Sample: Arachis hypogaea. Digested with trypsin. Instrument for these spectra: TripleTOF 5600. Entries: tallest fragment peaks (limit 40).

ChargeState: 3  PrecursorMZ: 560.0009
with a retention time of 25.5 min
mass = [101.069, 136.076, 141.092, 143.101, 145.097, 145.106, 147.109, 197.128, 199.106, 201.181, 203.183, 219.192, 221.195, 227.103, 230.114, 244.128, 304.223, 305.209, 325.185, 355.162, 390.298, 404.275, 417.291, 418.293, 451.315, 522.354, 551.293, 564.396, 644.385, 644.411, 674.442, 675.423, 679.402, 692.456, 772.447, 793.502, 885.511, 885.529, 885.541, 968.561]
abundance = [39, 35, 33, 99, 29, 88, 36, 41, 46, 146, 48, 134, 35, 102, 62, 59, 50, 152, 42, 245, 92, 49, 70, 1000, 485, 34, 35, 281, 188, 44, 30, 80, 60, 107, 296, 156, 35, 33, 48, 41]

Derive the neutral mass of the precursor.
With 1.00728 as the proton mass, (m/z − 1.00728) × 3 = 1676.981 Da.

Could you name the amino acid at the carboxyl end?
Lysine, i.e. K.

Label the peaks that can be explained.
101.07 Q immonium | 199.11 int PE-CO | 227.10 int PE | 230.11 int TQ | 305.21 whole tag | 390.30 a1+ | 418.29 b1+ | 451.32 y1+ | 564.40 y2+ | 644.39 b3+ | 674.44 y3-H2O+ | 675.42 y3-NH3+ | 692.46 y3+ | 772.45 b4+ | 793.50 y4+ | 885.53 b5+ | 968.56 b6-H2O+

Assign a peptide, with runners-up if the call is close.
- [iTRAQ8plex]-LPEQLTQLK[iTRAQ8plex] - 99%

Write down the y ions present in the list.
y1, y2, y3 and y4.

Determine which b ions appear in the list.
b1, b3, b4 and b5.

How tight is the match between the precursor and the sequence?
Theory gives m/z 560.0168; the error is then -28.4 ppm.

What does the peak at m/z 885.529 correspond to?
m/z 885.529, ion b5+, the first 5 residues (LPEQL), charge 1+.